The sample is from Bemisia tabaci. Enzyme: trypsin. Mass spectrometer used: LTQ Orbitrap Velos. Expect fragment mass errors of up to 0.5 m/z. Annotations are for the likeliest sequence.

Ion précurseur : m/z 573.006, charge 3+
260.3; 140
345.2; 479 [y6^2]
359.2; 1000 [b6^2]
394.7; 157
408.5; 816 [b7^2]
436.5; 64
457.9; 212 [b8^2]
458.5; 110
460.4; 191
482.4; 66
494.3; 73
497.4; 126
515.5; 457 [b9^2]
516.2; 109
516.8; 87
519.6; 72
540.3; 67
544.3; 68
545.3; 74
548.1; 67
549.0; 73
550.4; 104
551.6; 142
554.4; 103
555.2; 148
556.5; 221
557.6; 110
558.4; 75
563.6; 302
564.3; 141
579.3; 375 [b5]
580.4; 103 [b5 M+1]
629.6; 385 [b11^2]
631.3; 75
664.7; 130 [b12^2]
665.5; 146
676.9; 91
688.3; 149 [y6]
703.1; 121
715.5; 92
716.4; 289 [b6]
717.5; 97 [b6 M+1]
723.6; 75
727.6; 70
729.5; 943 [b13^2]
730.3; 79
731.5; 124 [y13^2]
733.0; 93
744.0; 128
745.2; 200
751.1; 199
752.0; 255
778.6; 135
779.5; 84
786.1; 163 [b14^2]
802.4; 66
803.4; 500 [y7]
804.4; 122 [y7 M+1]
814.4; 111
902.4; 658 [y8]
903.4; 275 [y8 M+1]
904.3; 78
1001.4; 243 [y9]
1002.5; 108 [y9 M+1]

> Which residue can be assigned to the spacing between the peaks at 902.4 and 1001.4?
Observed difference: 99.0. Matching residue: valine (V). Residue mass: 99.1.

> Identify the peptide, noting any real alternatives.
{"VRPLLHVVDIDAELK": "99%"}

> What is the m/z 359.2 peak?
The m/z 359.2 peak is b6^2, meaning the first 6 residues (VRPLLH), charge 2+.